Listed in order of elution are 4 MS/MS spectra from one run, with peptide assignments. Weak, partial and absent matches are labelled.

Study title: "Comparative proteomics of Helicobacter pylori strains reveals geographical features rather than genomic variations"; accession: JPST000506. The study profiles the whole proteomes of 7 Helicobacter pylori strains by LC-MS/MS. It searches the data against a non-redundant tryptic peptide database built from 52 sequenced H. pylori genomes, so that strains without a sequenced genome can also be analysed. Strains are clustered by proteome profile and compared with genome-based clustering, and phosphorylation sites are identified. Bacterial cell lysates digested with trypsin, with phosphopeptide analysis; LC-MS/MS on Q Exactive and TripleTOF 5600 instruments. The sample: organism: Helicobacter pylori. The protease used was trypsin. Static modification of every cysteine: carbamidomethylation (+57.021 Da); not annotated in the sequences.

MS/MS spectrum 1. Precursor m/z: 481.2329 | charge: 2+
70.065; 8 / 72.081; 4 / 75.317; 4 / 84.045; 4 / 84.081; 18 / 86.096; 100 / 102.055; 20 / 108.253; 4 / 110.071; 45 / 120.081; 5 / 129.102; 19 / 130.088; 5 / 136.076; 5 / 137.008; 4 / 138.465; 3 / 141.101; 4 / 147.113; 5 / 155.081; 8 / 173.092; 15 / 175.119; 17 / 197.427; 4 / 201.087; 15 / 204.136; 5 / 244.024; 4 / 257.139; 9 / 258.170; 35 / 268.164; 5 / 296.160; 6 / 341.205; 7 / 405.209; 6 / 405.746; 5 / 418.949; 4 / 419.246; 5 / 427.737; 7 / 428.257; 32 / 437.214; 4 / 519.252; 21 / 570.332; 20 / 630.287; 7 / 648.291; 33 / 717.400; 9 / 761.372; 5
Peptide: EAIENTER
Confidence: 90%
Modifications: none
Measured neutral mass: 960.451 Da
Marked peaks:
ion	m/z
immonium E-H2O	84.045
immonium L/I	86.096
a_1	102.055
a_2	173.092
y_1	175.119
b_2	201.087
b_3-H2O	296.160
y_3	405.209
y_4	519.252
y_5-H2O	630.287
y_5	648.291
y_6	761.372

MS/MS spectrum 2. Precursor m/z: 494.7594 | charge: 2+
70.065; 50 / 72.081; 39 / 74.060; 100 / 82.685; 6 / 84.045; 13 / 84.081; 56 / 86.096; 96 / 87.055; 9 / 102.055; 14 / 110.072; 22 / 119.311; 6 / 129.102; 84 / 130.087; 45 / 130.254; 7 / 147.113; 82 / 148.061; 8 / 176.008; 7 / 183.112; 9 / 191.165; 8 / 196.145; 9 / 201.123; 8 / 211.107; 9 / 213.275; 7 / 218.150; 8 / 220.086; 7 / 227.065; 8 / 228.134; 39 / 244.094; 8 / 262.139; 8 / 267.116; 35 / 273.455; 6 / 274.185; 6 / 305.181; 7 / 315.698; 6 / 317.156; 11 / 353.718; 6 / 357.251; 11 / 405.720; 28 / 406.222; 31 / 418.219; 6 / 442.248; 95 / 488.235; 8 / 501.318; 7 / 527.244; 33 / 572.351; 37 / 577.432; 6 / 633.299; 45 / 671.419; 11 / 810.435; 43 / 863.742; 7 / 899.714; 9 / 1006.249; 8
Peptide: unidentified
Measured neutral mass: 987.504 Da

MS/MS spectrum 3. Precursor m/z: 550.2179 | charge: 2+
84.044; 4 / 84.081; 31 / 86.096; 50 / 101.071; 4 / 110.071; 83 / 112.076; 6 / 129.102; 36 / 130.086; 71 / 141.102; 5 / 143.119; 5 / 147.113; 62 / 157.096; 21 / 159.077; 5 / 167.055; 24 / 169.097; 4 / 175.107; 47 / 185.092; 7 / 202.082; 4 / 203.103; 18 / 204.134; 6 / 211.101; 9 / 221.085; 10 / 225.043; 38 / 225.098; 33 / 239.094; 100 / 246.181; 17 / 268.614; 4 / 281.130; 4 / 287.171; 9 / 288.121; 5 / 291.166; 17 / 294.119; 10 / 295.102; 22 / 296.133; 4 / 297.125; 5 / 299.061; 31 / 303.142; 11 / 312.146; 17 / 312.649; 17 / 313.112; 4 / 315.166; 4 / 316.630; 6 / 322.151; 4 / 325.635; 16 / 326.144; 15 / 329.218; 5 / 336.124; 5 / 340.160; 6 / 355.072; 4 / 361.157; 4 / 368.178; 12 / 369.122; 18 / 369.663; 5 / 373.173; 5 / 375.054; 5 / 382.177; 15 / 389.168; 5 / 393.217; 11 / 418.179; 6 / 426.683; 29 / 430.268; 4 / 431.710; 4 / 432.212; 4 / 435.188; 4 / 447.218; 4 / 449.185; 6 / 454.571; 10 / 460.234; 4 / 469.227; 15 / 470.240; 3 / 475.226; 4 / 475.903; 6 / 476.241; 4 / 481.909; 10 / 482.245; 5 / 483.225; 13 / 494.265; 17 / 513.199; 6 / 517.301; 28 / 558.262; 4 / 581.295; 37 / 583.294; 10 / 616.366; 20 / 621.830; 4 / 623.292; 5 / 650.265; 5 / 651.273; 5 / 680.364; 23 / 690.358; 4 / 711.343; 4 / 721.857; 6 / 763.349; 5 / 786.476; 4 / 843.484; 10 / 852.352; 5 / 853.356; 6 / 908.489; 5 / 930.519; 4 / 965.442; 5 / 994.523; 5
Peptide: no peptide assigned
Measured neutral mass: 1098.421 Da

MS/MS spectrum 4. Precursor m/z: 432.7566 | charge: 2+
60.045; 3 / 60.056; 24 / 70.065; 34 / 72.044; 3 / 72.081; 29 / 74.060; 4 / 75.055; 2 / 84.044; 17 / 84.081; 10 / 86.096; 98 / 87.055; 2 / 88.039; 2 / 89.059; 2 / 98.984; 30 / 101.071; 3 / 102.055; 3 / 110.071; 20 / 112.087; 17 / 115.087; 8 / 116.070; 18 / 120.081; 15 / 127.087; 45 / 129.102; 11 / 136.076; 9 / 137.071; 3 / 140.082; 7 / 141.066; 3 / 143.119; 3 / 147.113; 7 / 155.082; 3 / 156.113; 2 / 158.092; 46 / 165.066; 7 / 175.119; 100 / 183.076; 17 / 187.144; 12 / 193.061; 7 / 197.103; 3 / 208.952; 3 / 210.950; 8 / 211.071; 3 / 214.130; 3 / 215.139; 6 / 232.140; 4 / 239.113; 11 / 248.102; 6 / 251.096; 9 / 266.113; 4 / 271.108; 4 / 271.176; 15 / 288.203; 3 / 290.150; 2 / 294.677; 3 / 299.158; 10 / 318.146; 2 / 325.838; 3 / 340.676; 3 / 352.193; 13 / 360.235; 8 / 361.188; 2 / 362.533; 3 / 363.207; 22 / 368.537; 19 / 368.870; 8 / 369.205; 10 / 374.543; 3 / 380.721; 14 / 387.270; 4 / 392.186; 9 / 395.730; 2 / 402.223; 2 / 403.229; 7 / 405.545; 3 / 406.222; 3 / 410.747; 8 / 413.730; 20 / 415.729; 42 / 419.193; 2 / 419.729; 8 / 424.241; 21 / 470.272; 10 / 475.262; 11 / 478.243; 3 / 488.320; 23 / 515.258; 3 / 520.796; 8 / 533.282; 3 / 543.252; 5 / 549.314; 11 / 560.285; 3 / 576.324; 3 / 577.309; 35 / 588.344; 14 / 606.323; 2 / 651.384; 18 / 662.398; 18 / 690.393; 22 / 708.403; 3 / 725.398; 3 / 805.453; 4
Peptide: not identified
Measured neutral mass: 863.499 Da